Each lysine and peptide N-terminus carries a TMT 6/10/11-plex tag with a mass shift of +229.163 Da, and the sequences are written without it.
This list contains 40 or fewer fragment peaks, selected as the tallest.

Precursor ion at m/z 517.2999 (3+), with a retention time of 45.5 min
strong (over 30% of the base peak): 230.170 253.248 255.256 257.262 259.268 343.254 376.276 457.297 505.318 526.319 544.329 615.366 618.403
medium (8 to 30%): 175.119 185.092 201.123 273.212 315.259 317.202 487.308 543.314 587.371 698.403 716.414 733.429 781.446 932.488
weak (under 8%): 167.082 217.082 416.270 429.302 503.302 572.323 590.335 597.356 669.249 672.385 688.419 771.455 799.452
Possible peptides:
1. LNSATTDLEK | 0.99
Mass error: +0.9 ppm
Intensity explained: 66%
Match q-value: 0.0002
Observed mass: 1548.878 Da
Residues the ladder does not order: none
Assigned peaks:
mz,ion
217.08,internal-TD
230.17,cleaved tag
315.26,a1
343.25,b1
376.28,y1
429.30,a2
457.30,b2
487.31,y2-H2O
505.32,y2
526.32,b3-H2O
544.33,b3
587.37,a4
597.36,b4-H2O
615.37,b4
618.40,y3
688.42,a5
698.40,b5-H2O
716.41,b5
733.43,y4
799.45,b6-H2O
932.49,b7

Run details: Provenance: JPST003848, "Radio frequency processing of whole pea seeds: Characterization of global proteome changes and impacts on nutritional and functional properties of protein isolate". The sample was taken from Lathyrus oleraceus subsp. oleraceus. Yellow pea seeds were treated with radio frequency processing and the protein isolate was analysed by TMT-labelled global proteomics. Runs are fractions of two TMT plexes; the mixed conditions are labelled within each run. Sample conditions: material: seed protein isolate. The digesting enzyme was trypsin. MS used: Q Exactive.